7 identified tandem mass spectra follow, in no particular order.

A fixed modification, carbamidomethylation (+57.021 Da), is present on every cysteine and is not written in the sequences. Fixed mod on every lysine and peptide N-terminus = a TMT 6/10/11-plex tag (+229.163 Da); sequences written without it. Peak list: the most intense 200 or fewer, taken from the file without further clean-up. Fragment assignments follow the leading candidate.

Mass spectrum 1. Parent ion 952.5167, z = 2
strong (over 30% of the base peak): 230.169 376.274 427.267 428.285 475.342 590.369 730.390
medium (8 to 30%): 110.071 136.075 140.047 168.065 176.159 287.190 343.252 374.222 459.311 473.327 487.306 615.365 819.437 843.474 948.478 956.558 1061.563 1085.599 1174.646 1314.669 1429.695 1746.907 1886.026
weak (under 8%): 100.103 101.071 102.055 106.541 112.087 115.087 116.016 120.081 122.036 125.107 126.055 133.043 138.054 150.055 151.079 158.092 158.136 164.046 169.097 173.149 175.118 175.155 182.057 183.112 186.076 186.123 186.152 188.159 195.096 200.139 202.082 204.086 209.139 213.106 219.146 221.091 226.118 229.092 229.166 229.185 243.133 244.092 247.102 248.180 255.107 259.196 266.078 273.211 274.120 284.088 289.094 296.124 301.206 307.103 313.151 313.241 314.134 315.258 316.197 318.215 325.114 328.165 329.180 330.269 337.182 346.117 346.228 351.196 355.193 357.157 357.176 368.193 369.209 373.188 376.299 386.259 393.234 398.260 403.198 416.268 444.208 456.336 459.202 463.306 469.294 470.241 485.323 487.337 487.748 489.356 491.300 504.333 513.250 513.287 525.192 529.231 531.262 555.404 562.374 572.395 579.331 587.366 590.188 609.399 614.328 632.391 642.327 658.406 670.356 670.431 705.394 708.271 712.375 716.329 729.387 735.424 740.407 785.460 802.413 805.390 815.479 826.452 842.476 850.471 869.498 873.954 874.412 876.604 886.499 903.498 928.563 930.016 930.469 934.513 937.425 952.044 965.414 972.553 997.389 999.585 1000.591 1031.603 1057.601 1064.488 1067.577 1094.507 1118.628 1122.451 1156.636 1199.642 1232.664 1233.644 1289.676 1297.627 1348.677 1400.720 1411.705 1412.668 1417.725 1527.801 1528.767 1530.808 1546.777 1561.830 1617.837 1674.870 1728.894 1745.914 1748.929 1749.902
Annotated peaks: immonium Q 101.071 | immonium E 102.055 | whole tag 230.169 | internal LE 243.133 | internal QD 244.092 | a1 259.196 | b1 287.190 | internal SLQ 329.180 | a2 346.228 | internal LQD 357.176 | b2 374.222 | y1 376.274 | internal SLQD 444.208 | a3 459.311 | b3-18 469.294 | y2 475.342 | b3 487.306 | a4 587.366 | y3 590.369 | b4 615.365 | y4 705.394 | b5-18 712.375 | b5 730.390 | y5-17 802.413 | a6 815.479 | y5 819.437 | b6-17 826.452 | b6 843.474 | a7 928.563 | y6-18 930.469 | y6 948.478 | b7 956.558 | a8 1057.601 | y7 1061.563 | b8 1085.599 | y8-18 1156.636 | y8 1174.646 | b9 1199.642 | y9 1289.676 | b10 1314.669 | b11-17 1412.668 | y10 1417.725 | b11 1429.695 | b12 1528.767 | y11 1530.808 | y12 1617.837
Putative peptide: GSLQDILENDDVK, 0.90
Monoisotopic mass: 1903.0304 Da
Matched intensity: 50%
Cleavages seen: 12 of 12

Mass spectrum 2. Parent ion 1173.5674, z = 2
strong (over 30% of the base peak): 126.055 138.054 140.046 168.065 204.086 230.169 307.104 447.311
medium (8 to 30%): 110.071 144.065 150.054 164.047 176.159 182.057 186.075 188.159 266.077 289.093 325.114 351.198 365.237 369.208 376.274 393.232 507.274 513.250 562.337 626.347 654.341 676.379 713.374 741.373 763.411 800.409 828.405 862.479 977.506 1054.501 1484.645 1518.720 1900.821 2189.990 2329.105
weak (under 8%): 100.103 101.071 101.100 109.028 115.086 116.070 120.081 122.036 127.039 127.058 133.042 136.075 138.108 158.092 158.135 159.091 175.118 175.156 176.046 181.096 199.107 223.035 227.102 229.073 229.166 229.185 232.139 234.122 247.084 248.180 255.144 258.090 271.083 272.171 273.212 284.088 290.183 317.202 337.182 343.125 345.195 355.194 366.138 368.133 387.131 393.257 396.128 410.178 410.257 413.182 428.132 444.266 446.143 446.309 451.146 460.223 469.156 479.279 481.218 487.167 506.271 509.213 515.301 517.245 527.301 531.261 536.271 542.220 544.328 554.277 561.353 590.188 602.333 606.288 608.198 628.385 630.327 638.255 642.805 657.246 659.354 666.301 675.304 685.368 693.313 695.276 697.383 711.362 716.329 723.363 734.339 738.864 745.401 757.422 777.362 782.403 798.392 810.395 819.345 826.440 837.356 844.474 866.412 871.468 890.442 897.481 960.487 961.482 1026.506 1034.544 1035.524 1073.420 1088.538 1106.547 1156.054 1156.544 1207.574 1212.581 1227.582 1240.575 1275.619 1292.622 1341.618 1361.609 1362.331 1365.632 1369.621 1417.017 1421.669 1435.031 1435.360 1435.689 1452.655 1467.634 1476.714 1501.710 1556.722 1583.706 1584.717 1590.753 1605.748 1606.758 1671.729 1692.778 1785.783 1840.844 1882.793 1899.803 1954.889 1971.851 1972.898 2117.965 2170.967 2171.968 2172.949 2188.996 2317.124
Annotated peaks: immonium F 120.081 | immonium Y 136.075 | immonium W 159.091 | whole tag 230.169 | a1 365.237 | y1 376.274 | b1 393.232 | internal PEW 413.182 | y2 447.311 | a2 479.279 | b2 507.274 | internal PEWE 542.220 | y3-18 544.328 | y3 562.337 | a3 626.347 | b3 654.341 | internal PEWED 657.246 | y4-17 659.354 | y4 676.379 | a4 713.374 | b4-18 723.363 | b4 741.373 | y5-18 745.401 | y5 763.411 | a5 800.409 | b5-18 810.395 | b5 828.405 | y6-18 844.474 | y6 862.479 | y7-17 960.487 | y7 977.506 | a7 1026.506 | b7 1054.501 | y8-18 1088.538 | y8 1106.547 | a8 1212.581 | b8 1240.575 | y9 1292.622 | a9 1341.618 | b9 1369.621 | y10 1421.669 | b10 1484.645 | y11 1518.720 | b11 1583.706 | y12 1605.748 | y13 1692.778 | b14-17 1882.793 | b14 1899.803
Putative peptide: YNFSSPEWEDVSNDAK, 0.99
Monoisotopic mass: 2345.1218 Da
Matched intensity: 39%
Cleavages seen: 15 of 15

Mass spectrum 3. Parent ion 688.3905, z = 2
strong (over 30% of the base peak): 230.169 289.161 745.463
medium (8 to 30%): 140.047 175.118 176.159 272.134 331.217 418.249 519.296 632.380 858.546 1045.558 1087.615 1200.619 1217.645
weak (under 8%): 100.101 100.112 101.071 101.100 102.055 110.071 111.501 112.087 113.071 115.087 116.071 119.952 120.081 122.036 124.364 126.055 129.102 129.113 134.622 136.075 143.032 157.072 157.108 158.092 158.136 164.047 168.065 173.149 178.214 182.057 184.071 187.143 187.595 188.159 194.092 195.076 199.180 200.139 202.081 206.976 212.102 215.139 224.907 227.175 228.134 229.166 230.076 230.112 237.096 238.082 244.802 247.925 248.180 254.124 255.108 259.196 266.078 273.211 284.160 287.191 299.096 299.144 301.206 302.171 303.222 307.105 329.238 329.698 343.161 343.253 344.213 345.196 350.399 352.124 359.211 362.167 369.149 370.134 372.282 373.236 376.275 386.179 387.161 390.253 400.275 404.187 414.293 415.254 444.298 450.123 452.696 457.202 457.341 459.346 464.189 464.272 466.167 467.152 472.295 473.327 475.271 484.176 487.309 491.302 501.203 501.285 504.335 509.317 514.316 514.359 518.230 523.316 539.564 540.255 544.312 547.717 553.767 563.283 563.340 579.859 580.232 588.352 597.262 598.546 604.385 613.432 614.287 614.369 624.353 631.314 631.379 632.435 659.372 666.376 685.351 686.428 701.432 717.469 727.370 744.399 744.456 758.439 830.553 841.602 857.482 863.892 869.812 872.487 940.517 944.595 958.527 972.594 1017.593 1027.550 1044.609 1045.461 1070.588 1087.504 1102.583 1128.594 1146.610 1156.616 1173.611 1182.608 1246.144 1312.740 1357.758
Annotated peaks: immonium R-17 112.087 | immonium R 129.113 | y1-18 157.108 | y1-17 158.092 | y1 175.118 | internal TL-28 187.143 | internal LL-28 199.180 | internal LN-28 200.139 | internal ND-28 202.081 | internal TL 215.139 | internal LL 227.175 | internal LN 228.134 | internal ND 230.076 | whole tag 230.169 | y2-17 272.134 | internal STL-18 284.160 | y2 289.161 | internal STL 302.171 | a1 303.222 | b1 331.217 | internal LND 343.161 | y3-18 386.179 | y3-17 387.161 | a2 390.253 | y3 404.187 | internal STLL 415.254 | b2 418.249 | internal LNDN 457.202 | a3 491.302 | y4-17 501.203 | b3-18 501.285 | y4 518.230 | b3 519.296 | a4 604.385 | y5-17 614.287 | b4-18 614.369 | y5 631.314 | b4 632.380 | a5 717.469 | y6-17 727.370 | y6 744.399 | b5 745.463 | a6 830.553 | y7 857.482 | b6 858.546 | y8-18 940.517 | a7 944.595 | y8 958.527 | b7 972.594 | y9-18 1027.550 | y9 1045.558 | b8-17 1070.588 | b8 1087.615
Putative peptide: TSTLLLNDNR, 0.99
Monoisotopic mass: 1374.7670 Da
Matched intensity: 64%
Cleavages seen: 9 of 9

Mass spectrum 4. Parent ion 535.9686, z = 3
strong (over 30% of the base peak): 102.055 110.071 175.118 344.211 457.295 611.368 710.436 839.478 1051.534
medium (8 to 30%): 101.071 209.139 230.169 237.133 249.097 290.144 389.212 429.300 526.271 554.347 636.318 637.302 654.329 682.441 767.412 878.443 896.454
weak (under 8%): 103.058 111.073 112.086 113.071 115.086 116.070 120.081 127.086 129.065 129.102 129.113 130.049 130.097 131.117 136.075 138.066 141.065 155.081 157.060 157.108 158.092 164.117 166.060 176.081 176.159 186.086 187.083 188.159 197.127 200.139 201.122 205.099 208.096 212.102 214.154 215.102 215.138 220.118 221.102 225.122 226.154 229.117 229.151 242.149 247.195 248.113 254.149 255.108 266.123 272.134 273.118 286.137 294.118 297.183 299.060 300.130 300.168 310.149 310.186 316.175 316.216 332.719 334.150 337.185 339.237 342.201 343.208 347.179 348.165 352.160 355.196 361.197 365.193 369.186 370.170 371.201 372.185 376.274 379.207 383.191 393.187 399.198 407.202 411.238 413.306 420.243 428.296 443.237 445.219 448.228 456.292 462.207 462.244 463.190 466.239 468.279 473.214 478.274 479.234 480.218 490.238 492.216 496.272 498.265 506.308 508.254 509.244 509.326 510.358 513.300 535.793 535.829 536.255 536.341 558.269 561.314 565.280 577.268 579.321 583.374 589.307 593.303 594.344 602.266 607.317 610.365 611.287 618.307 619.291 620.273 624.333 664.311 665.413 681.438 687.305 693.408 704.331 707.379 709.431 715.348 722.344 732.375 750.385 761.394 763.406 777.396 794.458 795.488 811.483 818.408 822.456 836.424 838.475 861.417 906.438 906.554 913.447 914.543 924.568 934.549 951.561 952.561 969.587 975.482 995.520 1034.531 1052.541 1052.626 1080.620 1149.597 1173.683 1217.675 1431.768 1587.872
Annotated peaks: immonium Q 101.071 | immonium E 102.055 | immonium E M+1 103.058 | immonium H 110.071 | immonium H M+1 111.073 | immonium R-17 112.086 | internal PG-28 127.086 | immonium R 129.113 | internal PG 155.081 | y1-18 157.108 | y1-17 158.092 | y1 175.118 | internal VE-28 201.122 | internal HV-28 209.139 | internal LQ-28 214.154 | internal VD 215.102 | internal VE 229.117 | whole tag 230.169 | internal HV 237.133 | internal LQ 242.149 | internal PGV 254.149 | internal QH 266.123 | y2-18 272.134 | y2-17 273.118 | internal GVE 286.137 | y2 290.144 | a1 316.216 | internal VEL 342.201 | b1 344.211 | internal HVD 352.160 | internal QHV 365.193 | y3-18 371.201 | y3-17 372.185 | internal LQH 379.207 | internal PGVE 383.191 | y3 389.212 | a2 429.300 | b2 457.295 | internal LQHV 478.274 | internal QHVD 480.218 | internal PGVEL 496.272 | y8^2+ 498.265 | y4-17 509.244 | y4 526.271 | b3 554.347 | a4 583.374 | b4-17 594.344 | b4 611.368 | internal PGVELQ 624.333 | y5-18 636.318 | y5-17 637.302 | y5 654.329 | a5 682.441 | b5-17 693.408 | b11-18^2+ 707.379 | b5 710.436 | y6-17 750.385 | y6 767.412 | a6 811.483 | b6-17 822.456 | b6 839.478 | y7-18 878.443 | y7 896.454 | a7 924.568 | b7-18 934.549 | b7 952.561 | y8 995.520 | y9-18 1034.531 | a8 1052.626 | b8 1080.620 | y10 1149.597 | b9 1217.675 | b11 1431.768
Putative peptide: NLPGVELQHVDR, 0.99
Monoisotopic mass: 1604.8837 Da
Matched intensity: 79%
Cleavages seen: 11 of 11

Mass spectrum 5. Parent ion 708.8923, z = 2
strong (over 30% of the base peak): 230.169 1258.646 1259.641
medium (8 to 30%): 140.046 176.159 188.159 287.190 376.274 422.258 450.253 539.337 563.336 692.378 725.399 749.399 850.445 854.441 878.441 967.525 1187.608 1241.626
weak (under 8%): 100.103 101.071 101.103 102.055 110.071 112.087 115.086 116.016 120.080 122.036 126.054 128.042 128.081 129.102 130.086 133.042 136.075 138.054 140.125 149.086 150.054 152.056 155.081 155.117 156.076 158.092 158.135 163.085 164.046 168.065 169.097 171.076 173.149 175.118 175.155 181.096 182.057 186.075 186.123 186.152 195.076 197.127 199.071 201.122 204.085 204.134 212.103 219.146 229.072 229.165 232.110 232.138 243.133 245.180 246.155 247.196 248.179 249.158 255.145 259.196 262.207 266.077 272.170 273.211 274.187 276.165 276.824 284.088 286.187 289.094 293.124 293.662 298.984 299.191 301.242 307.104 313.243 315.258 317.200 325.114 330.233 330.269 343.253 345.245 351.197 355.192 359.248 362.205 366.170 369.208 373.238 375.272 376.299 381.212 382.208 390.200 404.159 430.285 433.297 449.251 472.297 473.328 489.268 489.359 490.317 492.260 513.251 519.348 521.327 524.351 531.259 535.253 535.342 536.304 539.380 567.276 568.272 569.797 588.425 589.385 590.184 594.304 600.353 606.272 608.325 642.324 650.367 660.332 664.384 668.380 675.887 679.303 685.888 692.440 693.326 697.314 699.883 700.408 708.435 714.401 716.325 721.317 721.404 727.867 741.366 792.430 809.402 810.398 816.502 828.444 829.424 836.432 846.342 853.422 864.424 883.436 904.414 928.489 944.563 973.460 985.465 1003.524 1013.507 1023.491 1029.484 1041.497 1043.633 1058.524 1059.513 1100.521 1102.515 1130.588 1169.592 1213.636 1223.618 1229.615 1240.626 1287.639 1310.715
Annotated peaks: immonium E 102.055 | immonium Y 136.075 | whole tag 230.169 | internal LE 243.133 | a1 259.196 | b1 287.190 | y1-17 359.248 | y1 376.274 | a2 422.258 | b2 450.253 | y2-18 521.327 | a3 535.342 | y2 539.337 | b3 563.336 | y3-18 650.367 | a4 664.384 | y3 668.380 | b4 692.378 | precursor-18^2+ 699.883 | a5 721.404 | y4 725.399 | b5 749.399 | y5-18 836.432 | a6 850.445 | y5 854.441 | b6 878.441 | y6 967.525 | a7 1013.507 | b7-18 1023.491 | b7 1041.497 | y7 1130.588
Putative peptide: GYLEGEYK, 0.99
Monoisotopic mass: 1415.7702 Da
Matched intensity: 50%
Cleavages seen: 7 of 7

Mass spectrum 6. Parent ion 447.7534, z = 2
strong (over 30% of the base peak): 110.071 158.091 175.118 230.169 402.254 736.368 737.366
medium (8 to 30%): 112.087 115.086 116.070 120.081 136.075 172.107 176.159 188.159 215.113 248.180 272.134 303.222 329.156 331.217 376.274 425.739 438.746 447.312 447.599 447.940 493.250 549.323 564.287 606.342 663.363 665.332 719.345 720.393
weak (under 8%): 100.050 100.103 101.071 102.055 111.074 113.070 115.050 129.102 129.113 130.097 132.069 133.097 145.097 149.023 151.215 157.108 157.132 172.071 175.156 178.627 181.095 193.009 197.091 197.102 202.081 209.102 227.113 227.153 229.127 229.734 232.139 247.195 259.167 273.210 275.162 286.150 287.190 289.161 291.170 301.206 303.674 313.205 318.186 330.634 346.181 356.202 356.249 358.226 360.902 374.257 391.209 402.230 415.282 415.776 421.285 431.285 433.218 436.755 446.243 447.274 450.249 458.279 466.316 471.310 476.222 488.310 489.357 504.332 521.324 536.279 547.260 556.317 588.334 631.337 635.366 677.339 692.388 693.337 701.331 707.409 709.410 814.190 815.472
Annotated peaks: immonium R-17 112.087 | immonium F 120.081 | immonium R 129.113 | y1-18 157.108 | y1-17 158.091 | internal GGG 172.071 | y1 175.118 | y2-17 215.113 | whole tag 230.169 | y2 232.139 | y3-17 272.134 | y3 289.161 | a1 303.222 | y4-17 329.156 | b1 331.217 | y4 346.181 | a2 374.257 | b2 402.254 | precursor-18^2+ 438.746 | y5-17 476.222 | y5 493.250 | a3 521.324 | y6-17 547.260 | b3 549.323 | y6 564.287 | b4-18 588.334 | b4 606.342 | a5 635.366 | b5 663.363
Putative peptide: TAFGGGR, 0.99
Monoisotopic mass: 893.4922 Da
Matched intensity: 44%
Cleavages seen: 6 of 6

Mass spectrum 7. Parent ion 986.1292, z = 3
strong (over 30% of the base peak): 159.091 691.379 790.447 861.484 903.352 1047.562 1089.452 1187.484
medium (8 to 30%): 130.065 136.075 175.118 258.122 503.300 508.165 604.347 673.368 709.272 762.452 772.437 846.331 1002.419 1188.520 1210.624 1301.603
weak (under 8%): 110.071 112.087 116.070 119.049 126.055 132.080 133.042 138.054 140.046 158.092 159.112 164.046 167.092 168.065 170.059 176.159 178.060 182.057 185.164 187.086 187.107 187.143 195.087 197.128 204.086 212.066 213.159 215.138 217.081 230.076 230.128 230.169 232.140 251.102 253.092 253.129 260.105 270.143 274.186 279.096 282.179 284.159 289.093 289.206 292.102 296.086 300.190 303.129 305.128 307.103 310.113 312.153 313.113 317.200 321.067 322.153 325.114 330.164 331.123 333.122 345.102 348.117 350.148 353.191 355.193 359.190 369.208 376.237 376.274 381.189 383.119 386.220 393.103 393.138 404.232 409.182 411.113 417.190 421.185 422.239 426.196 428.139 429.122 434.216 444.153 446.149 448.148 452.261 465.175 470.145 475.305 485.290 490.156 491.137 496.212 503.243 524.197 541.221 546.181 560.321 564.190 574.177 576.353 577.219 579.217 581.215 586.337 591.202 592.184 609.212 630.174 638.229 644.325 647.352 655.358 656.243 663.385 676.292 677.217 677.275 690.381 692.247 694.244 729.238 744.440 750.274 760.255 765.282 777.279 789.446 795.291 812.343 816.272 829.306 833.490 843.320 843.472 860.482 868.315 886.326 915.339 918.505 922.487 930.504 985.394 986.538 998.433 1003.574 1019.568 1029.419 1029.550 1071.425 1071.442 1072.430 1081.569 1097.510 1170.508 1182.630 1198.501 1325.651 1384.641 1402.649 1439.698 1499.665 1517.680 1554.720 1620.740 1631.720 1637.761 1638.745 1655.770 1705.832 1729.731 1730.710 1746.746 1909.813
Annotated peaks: immonium H 110.071 | immonium R-17 112.087 | immonium C(cam) 133.042 | immonium Y 136.075 | y1-17 158.092 | immonium W 159.091 | internal SV-28 159.112 | internal GH-28 167.092 | y1 175.118 | internal LV-28 185.164 | internal SV 187.107 | internal TL-28 187.143 | internal GH 195.087 | internal TL-18 197.128 | internal LV 213.159 | internal TL 215.138 | internal DT 217.081 | internal DN 230.076 | internal AW-28 230.128 | whole tag 230.169 | internal YD-28 251.102 | internal HD 253.092 | internal AW 258.122 | internal CV 260.105 | y2 274.186 | internal YD 279.096 | internal LVS-18 282.179 | a1 289.206 | internal LVS 300.190 | internal GHD 310.113 | internal DTL-18 312.153 | internal NDT-18 313.113 | b1 317.200 | internal CC 321.067 | internal WY-28 322.153 | internal DTL 330.164 | internal NDT 331.123 | internal DND 345.102 | internal WY 350.148 | internal TSVA 359.190 | a2 376.237 | internal SVGH 381.189 | b2-18 386.220 | internal YDN 393.138 | b2 404.232 | internal VGHD 409.182 | y3-17 417.190 | internal AWY 421.185 | y3 434.216 | internal DNDT 446.149 | internal WYD 465.175 | internal GHDC 470.145 | a3 475.305 | b3-18 485.290 | b3 503.300 | internal YDND 508.165 | a4 576.353 | y4-17 577.219 | internal WYDN 579.217 | b4-18 586.337 | b4 604.347 | a5 663.385 | b5-18 673.368 | b5 691.379 | y5-17 692.247 | y5 709.272 | a6 762.452 | b6-18 772.437 | b6 790.447 | y6-17 829.306 | a7 833.490 | b7-18 843.472 | y6 846.331 | b7 861.484 | y7-17 886.326 | y7 903.352 | y8 1002.419 | a8 1019.568 | b8-18 1029.550 | b8 1047.562 | y9-18 1071.442 | y9-17 1072.430 | y9 1089.452 | y10-18 1170.508 | a9 1182.630 | y10 1188.520 | b9 1210.624 | y11 1301.603 | b10 1325.651 | y12-18 1384.641 | y12 1402.649 | b11 1439.698 | y13-18 1499.665 | y13 1517.680 | b12 1554.720 | y14 1631.720 | b13-18 1637.761 | b13-17 1638.745 | b13 1655.770 | y15-17 1729.731 | y15 1746.746 | y16 1909.813
Putative peptide: SSVTSVAWYDNDTLVSVGHDCCVR, 0.99
Monoisotopic mass: 2955.3694 Da
Matched intensity: 82%
Cleavages seen: 22 of 23

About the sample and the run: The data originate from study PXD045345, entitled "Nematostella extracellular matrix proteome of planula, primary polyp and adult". The origin of the sample is Nematostella vectensis. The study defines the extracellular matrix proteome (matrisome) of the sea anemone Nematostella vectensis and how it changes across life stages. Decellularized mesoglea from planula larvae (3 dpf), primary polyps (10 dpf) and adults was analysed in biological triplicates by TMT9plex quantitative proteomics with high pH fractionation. The proteins underwent trypsin digestion. Acquisition instrument: Q Exactive.